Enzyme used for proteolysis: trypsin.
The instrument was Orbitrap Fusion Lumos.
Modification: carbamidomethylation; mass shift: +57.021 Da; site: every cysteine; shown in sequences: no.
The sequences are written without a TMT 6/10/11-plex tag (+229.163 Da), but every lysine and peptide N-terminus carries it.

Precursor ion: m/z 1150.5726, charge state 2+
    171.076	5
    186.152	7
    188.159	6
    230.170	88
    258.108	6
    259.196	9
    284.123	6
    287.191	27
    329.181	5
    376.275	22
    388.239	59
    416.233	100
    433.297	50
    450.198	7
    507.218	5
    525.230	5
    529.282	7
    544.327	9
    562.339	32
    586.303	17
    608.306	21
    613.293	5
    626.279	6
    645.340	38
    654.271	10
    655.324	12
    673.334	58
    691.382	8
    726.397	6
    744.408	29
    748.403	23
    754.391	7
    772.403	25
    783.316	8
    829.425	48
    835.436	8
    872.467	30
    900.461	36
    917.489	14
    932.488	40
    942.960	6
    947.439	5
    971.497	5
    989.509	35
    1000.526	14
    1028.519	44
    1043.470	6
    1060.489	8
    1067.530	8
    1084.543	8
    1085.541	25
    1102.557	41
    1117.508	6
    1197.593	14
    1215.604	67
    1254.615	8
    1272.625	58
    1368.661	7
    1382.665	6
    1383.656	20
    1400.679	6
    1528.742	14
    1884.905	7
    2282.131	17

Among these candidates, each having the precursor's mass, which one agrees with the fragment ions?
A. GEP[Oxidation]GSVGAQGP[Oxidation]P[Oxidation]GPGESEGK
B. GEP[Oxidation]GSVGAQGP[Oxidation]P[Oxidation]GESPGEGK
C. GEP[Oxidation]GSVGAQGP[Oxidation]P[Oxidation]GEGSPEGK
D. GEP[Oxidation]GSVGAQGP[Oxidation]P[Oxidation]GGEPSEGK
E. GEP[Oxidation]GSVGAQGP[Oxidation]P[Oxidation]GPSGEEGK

Answer: E, GEP[Oxidation]GSVGAQGP[Oxidation]P[Oxidation]GPSGEEGK. Matched fragment ions of the b and y series: 25 for A, 24 for B, 24 for C, 24 for D and 27 for E.

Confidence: highly likely, 90%
Annotated peaks:
171.076  int(P[Oxidation]G)
230.170  cleaved tag
258.108  int(P[Oxidation]GS)
259.196  a1
284.123  int(GP[Oxidation]P[Oxidation])
287.191  b1
376.275  y1
388.239  a2
416.233  b2
433.297  y2
525.230  int(P[Oxidation]P[Oxidation]GPSG)
529.282  b3
544.327  y3-H2O
562.339  y3
586.303  b4
608.306  y10++
645.340  a5
655.324  b5-H2O
673.334  b5
691.382  y4
744.408  a6
748.403  y5
754.391  b6-H2O
772.403  b6
829.425  b7
835.436  y6
872.467  a8
900.461  b8
932.488  y7
942.960  y18++
971.497  y8-H2O
989.509  y8
1000.526  a9
1028.519  b9
1067.530  b10-H2O
1084.543  y9-H2O
1085.541  b10
1102.557  y9
1197.593  y10-H2O
1215.604  y10
1254.615  y11-H2O
1272.625  y11
1368.661  b13
1382.665  y12-H2O
1383.656  y12-NH3
1400.679  y12
1528.742  y14
1884.905  y18